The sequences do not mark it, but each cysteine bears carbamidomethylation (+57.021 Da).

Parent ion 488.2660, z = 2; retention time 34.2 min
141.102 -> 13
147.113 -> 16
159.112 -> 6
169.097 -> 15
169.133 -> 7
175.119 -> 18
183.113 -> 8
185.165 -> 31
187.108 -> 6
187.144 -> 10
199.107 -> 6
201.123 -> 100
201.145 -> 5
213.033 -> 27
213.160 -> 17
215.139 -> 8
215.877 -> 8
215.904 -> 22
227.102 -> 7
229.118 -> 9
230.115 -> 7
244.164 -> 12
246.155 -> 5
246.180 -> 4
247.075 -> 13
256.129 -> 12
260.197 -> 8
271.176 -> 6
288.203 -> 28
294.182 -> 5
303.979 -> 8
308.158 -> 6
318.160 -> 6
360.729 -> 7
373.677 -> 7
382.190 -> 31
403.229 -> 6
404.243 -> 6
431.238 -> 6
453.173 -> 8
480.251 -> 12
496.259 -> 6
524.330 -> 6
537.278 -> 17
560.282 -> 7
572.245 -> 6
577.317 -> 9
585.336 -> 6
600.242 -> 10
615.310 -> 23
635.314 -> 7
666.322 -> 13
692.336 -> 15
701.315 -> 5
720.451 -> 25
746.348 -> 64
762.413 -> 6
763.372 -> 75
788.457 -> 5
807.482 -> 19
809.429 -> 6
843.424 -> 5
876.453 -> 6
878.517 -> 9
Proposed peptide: VLAGPYEAR [99%]
Modified residues: none
Formula: C44H70N12O13
Mass error: -1.1 ppm
Explained intensity: 32%
Species: Bos taurus
Measured neutral mass: 974.517 Da
Matched peaks: {"175.119": "y1", "246.155": "y2", "635.314": "y5", "318.160": "y5^2+", "692.336": "y6", "763.372": "y7", "382.190": "y7^2+", "876.453": "y8", "213.160": "b2", "746.348": "y7-NH3", "373.677": "y7-NH3^2+", "185.165": "a2"}

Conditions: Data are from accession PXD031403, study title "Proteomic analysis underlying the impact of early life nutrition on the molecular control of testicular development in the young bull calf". The sample comes from Bos taurus. Proteins were cut into peptides with trypsin. Which instrument and fragmentation? Q Exactive and HCD.